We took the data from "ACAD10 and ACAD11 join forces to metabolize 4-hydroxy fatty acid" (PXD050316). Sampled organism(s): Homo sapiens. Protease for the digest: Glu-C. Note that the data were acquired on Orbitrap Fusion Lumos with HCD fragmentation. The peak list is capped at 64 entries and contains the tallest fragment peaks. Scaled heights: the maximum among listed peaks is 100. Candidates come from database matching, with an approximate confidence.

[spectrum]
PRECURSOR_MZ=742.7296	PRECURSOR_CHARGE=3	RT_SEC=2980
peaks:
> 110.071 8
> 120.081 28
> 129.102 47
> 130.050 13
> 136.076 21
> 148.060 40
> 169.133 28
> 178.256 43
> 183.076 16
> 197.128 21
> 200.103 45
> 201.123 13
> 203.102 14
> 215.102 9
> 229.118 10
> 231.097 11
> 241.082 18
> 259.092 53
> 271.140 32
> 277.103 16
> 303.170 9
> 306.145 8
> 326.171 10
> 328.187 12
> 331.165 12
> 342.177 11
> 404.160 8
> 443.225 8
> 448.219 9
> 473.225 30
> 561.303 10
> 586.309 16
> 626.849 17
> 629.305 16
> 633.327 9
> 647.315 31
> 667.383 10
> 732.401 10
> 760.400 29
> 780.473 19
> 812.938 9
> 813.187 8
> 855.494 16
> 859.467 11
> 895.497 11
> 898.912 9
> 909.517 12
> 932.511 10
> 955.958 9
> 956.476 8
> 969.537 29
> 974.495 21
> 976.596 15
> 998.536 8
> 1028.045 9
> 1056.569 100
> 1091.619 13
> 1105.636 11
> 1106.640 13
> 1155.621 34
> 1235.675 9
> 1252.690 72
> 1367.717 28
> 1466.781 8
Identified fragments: 148.060 y1 +E | 277.103 y2 +E | 473.225 y4 +PV | 586.309 y5 +L | 855.494 y7 +LR | 969.537 y8 +N | 1056.569 y9 +S | 1252.690 y11 +PV | 626.849 y11++ | 1367.717 y12 +D | 1466.781 y13 +V | 200.103 b2 +AQ | 271.140 b3 +A | 342.177 b4 +A | 443.225 b5 +T | 647.315 b7 +GF | 760.400 b8 +I | 859.467 b9 +V | 974.495 b10 +D | 130.050 y1-H2O | 259.092 y2-H2O | 183.076 b2-NH3 | 629.305 b7-H2O | 956.476 b10-H2O | 732.401 a8 | 169.133 int PV-CO | 197.128 int PV | 201.123 int VE-CO | 215.102 int VD | 229.118 int VE | 306.145 int TGF | 326.171 int PVE | 328.187 int IVD | 120.081 immonium F
Candidates, best first: {"AQAATGFIVDPVSNLRLPVEE": 0.99}
Elemental formula: C99H160N26O32 | Matched intensity: 66% | Cleavages seen: 15 of 20 | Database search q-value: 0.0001 | Protein: Desmoplakin (DSP, P15924) | Order not fixed by the main ion series: A1-Q2, G6-F7, P11-V12, L15-R16, P18-V19